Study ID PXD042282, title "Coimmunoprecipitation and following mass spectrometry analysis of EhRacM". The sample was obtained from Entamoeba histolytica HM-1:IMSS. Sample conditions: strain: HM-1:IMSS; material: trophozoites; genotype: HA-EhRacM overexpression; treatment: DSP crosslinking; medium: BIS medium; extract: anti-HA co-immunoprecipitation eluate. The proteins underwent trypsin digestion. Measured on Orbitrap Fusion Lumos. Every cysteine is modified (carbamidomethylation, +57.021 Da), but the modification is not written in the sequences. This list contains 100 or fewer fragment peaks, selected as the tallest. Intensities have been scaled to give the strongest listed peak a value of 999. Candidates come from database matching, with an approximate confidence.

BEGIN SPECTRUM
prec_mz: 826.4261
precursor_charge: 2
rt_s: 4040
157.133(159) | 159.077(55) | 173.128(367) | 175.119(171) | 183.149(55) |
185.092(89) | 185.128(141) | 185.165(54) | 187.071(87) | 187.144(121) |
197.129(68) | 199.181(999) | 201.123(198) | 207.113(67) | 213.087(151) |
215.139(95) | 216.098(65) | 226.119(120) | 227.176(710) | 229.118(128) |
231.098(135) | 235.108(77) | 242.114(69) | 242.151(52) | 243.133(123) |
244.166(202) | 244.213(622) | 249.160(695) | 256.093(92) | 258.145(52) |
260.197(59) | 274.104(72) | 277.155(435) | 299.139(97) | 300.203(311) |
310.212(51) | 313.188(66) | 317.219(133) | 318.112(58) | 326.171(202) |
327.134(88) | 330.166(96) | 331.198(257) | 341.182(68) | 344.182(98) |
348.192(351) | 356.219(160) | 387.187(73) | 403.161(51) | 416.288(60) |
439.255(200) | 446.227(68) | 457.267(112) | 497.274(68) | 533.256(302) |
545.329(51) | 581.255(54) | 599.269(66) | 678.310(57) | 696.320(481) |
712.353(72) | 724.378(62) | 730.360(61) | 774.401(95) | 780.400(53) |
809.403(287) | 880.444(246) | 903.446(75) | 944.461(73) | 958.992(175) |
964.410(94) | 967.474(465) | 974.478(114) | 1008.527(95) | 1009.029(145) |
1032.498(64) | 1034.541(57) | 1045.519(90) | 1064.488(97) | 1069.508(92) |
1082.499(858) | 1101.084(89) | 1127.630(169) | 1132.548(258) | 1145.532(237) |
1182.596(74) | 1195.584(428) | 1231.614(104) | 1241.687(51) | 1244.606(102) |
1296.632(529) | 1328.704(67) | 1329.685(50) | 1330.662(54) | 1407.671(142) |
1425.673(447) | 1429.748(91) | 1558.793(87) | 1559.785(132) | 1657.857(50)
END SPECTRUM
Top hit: LLETLDSAIYSDSPK (secure)
Modifications: none
Theoretical neutral mass: 1650.8352 Da
Bond coverage: 12 of 14
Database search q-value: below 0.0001
Protein: HEAT repeat domain containing protein (EHI_078260, C4M541)
Residues: 1374-1388
Species: Entamoeba histolytica
Precursor neutral mass: 1650.838 Da
Order not shown by the fragments: P14-K15
Fragment annotation: internal-AI-CO at 157.133 | internal-SA at 159.077 | internal-SP at 185.092 | internal-AI at 185.128 | internal-TL-CO at 187.144 | internal-TL-H2O at 197.129 | a2+ at 199.181 | internal-LD-CO at 201.123 | internal-ET-H2O at 213.087 | internal-TL at 215.139 | b2+ at 227.176 | internal-LD at 229.118 | internal-ET at 231.098 | internal-LE at 243.133 | y2+ at 244.166 | internal-DSA-H2O at 256.093 | internal-DSA at 274.104 | y3-H2O+ at 313.188 | internal-LET-H2O at 326.171 | internal-TLD at 330.166 | y3+ at 331.198 | internal-LET at 344.182 | b3+ at 356.219 | internal-LDSA at 387.187 | b4-H2O+ at 439.255 | y4+ at 446.227 | b4+ at 457.267 | y5+ at 533.256 | y6-H2O+ at 678.310 | y6+ at 696.320 | y7+ at 809.403 | y8+ at 880.444 | y9+ at 967.474 | y10-H2O+ at 1064.488 | y10+ at 1082.499 | y11+ at 1195.584 | y12+ at 1296.632 | y13-H2O+ at 1407.671 | y13+ at 1425.673
Probable second peptide in the scan: YIAIVGTTVETSNPEKEVEVGLK [z=3] - y2+ at 260.197 | b2+ at 277.155 | y3+ at 317.219 | b3+ at 348.192 | y4+ at 416.288 | y5+ at 545.329 | y10+ at 1127.630 | y12+ at 1328.704 | y13+ at 1429.748 | y14+ at 1558.793 | y15+ at 1657.857